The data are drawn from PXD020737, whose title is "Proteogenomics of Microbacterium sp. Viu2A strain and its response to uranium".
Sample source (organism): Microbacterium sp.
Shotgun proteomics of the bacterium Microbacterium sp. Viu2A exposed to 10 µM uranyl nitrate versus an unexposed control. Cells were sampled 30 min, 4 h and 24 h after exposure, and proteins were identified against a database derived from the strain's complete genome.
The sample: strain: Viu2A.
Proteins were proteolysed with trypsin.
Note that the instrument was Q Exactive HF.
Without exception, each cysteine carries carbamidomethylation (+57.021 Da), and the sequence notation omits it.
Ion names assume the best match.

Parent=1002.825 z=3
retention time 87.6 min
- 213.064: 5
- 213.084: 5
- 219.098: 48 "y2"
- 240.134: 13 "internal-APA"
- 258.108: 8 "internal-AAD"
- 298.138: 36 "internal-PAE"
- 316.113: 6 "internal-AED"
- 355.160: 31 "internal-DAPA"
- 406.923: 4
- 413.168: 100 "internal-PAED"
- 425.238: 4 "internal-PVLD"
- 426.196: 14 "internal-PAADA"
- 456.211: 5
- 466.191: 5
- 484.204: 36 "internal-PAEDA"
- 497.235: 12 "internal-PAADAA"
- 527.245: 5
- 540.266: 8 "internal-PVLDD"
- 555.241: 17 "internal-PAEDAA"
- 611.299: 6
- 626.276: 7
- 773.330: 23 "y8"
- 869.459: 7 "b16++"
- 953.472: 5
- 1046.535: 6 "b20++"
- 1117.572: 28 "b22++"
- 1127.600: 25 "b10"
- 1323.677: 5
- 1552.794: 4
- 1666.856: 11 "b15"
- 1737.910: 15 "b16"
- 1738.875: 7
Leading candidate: IDDRGKLSLEPVLDDAPAADAAPAEDAAAE
Probability correct: 0.60
Neutral mass: 3005.453 Da